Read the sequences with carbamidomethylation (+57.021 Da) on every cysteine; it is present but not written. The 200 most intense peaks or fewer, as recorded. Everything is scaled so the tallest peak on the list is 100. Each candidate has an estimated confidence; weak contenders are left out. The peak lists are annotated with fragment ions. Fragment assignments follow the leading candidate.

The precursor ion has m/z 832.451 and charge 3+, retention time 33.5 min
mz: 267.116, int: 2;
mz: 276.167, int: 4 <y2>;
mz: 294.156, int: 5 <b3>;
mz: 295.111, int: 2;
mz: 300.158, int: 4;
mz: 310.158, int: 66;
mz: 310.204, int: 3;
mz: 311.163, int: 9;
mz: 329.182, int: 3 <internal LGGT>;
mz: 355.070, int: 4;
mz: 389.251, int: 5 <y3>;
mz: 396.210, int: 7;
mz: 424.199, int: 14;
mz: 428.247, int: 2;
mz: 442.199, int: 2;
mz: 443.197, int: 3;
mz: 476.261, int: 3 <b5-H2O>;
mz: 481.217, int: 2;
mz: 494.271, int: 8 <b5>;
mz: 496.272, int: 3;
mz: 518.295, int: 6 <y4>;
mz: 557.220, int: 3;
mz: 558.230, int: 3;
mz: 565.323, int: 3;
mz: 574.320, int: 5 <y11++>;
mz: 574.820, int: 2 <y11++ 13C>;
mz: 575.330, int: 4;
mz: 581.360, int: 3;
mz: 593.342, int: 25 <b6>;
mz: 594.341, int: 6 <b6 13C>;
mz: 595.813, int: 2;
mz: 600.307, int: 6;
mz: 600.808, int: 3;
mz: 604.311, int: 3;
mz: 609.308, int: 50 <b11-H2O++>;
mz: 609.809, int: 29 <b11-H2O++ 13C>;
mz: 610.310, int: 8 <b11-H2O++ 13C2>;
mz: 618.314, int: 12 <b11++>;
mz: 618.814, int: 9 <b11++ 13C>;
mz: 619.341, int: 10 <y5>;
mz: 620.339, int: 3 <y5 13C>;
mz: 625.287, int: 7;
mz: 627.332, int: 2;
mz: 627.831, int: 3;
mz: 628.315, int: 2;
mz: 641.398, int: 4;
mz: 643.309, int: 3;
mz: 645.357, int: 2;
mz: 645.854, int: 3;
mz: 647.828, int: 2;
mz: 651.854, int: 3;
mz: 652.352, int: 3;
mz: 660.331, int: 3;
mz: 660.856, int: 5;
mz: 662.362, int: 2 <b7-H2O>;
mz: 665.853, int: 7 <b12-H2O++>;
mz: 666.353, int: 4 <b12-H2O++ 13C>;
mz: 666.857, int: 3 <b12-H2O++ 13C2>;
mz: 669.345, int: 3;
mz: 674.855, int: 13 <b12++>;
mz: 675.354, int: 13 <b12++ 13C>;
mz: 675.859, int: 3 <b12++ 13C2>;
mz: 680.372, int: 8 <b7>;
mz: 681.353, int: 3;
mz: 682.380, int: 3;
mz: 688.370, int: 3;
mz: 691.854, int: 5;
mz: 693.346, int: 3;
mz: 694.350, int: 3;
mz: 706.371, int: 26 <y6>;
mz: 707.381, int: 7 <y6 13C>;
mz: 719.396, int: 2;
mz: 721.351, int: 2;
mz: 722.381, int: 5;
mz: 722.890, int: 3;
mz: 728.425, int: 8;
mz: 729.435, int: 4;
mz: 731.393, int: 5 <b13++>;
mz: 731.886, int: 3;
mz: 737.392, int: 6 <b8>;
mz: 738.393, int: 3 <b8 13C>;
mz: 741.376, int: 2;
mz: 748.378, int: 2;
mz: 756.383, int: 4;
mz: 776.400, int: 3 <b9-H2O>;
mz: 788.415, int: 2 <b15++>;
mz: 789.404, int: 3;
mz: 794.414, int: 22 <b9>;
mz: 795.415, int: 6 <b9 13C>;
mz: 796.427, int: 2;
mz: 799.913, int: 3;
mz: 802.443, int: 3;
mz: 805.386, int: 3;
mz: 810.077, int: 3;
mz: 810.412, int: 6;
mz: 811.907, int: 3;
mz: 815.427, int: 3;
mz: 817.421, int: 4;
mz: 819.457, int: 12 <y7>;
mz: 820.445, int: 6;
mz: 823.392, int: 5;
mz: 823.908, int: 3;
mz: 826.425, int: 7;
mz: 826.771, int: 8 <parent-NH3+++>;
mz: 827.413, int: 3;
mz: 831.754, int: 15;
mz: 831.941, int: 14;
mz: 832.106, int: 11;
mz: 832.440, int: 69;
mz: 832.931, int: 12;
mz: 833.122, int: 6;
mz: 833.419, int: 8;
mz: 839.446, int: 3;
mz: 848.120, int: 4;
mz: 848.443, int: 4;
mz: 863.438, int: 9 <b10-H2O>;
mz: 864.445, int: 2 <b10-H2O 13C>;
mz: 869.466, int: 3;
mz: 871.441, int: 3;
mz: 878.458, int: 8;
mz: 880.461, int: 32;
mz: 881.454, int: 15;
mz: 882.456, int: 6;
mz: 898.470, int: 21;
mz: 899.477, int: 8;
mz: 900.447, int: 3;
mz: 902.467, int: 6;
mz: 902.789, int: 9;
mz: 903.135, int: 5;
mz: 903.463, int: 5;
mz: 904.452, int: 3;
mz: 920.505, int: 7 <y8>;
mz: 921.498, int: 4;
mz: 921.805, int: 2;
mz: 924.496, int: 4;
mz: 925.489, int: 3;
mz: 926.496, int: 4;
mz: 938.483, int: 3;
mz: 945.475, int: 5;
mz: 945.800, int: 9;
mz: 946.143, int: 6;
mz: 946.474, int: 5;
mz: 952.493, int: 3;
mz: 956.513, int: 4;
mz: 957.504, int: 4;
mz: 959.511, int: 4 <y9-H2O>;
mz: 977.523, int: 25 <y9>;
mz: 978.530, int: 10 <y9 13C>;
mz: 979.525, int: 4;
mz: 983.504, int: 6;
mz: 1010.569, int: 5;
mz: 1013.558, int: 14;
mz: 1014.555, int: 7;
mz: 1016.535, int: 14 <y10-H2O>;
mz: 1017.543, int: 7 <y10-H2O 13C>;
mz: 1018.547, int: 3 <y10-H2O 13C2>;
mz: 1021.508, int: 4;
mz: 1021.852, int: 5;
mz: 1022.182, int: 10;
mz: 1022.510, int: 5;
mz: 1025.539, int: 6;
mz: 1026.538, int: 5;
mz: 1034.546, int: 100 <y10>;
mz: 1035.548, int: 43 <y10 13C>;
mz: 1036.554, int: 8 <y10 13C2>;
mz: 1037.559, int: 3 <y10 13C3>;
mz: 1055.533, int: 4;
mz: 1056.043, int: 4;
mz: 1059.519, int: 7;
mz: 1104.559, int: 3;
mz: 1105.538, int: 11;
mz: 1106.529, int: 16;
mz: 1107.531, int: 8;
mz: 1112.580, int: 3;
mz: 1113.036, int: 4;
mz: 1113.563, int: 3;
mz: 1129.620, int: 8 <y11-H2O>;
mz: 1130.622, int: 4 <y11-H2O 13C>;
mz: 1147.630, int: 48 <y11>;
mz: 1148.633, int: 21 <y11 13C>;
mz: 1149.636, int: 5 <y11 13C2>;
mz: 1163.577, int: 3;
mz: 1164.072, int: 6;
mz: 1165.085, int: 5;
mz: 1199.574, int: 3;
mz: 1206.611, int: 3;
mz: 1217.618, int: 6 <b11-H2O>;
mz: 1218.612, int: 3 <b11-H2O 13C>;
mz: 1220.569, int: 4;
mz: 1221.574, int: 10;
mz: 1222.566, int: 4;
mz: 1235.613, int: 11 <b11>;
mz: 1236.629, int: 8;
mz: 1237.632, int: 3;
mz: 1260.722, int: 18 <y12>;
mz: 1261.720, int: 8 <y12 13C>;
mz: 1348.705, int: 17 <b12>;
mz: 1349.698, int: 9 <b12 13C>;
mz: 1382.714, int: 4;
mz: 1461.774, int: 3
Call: HGVSLVSGGSK(+226.08)LLGGTLSTELTR - 0.90
Modifications: biotinylation on K11 | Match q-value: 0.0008 | Residues whose order the peaks leave open: H1-V3, S4-L5, S10-K11, T22-R23

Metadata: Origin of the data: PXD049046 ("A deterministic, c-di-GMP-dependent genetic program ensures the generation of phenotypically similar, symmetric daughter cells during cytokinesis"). Source species: Myxococcus xanthus. Proteins were digested with trypsin. The measurements used Orbitrap Exploris 480 as the mass spectrometer and HCD for fragmentation.